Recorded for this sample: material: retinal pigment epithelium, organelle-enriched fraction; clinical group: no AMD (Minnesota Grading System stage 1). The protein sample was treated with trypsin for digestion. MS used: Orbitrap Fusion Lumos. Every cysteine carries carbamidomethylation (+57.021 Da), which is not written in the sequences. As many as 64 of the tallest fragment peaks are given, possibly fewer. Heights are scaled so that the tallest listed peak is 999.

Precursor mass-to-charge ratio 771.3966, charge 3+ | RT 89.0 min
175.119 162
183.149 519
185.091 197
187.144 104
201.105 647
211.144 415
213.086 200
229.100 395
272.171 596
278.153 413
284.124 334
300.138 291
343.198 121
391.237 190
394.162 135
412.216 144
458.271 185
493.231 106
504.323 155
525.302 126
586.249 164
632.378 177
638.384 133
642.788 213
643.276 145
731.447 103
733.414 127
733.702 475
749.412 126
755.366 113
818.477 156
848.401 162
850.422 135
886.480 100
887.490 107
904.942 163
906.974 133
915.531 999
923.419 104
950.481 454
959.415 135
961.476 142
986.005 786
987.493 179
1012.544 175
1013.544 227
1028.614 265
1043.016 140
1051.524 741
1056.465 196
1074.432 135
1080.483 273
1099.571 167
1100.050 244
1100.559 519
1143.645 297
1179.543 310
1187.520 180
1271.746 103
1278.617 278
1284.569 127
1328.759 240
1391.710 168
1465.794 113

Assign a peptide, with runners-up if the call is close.
LPMASSMEHGKDLPSVQLLMK [99%]

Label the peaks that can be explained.
183.149 = a2, 185.091 = int. PS, 201.105 = int. PM-CO, 211.144 = b2, 229.100 = int. PM, 278.153 = y2, 300.138 = int. PMA, 391.237 = y3, 412.216 = int. PSVQ, 458.271 = y8²⁺, 504.323 = y4, 525.302 = int. PSVQL, 632.378 = y5, 638.384 = int. PSVQLL, 642.788 = b12²⁺, 731.447 = y6, 733.414 = y13²⁺, 733.702 = y20³⁺, 818.477 = y7, 904.942 = b17²⁺, 906.974 = y16²⁺, 915.531 = y8, 950.481 = y17²⁺, 961.476 = b18²⁺, 986.005 = y18²⁺, 1028.614 = y9, 1043.016 = y19-NH3²⁺, 1051.524 = y19²⁺, 1100.050 = y20²⁺, 1100.559 = y20²⁺ iso1, 1143.645 = y10, 1271.746 = y11, 1284.569 = b12, 1328.759 = y12